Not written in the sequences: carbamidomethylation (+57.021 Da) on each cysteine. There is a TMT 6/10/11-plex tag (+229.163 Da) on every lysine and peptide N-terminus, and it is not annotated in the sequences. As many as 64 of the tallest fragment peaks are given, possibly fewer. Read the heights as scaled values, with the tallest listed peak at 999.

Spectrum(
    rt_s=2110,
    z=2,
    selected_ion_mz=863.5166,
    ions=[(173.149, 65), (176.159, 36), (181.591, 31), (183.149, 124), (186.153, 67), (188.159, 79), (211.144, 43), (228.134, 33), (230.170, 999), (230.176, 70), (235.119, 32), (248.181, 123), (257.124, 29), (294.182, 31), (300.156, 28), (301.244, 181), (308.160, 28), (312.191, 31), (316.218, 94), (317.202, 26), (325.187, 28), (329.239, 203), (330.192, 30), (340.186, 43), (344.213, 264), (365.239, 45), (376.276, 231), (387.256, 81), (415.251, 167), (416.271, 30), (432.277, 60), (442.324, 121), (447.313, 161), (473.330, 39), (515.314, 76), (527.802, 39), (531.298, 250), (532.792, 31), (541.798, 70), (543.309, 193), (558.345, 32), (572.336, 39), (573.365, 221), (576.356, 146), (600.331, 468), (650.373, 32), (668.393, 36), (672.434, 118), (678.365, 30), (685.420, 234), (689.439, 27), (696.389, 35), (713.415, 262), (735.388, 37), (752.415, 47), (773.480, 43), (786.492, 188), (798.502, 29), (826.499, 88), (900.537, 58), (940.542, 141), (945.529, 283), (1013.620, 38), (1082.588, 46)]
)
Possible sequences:
- NAQGIINPIEAK - 0.99
Chemical formula: C71[13C]8H134N18[15N]2O22
Calculated mass: 1725.0191 Da
Error: -0.2 ppm
Share of listed intensity explained: 59%
Bonds covered: 11 of 11
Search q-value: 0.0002
Protein's organism: Rattus norvegicus
Residues the ladder does not order: none
Peak annotations: 376.276 [y1] | 447.313 [y2] | 576.356 [y3] | 689.439 [y4] | 786.492 [y5] | 900.537 [y6] | 1013.620 [y7] | 344.213 [b1] | 415.251 [b2] | 543.309 [b3] | 600.331 [b4] | 713.415 [b5] | 826.499 [b6] | 940.542 [b7] | 558.345 [y3-H2O] | 696.389 [b5-NH3] | 316.218 [a1] | 387.256 [a2] | 515.314 [a3] | 572.336 [a4] | 685.420 [a5] | 798.502 [a6] | 257.124 [int AQG] | 325.187 [int INP] | 340.186 [int PIE] | 230.170 [whole tag]

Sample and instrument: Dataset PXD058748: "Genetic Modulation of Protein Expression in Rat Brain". Sample from Rattus norvegicus. The sample: material: whole brain. The peptides come from proteins digested with trypsin. Measured on Orbitrap Fusion (HCD).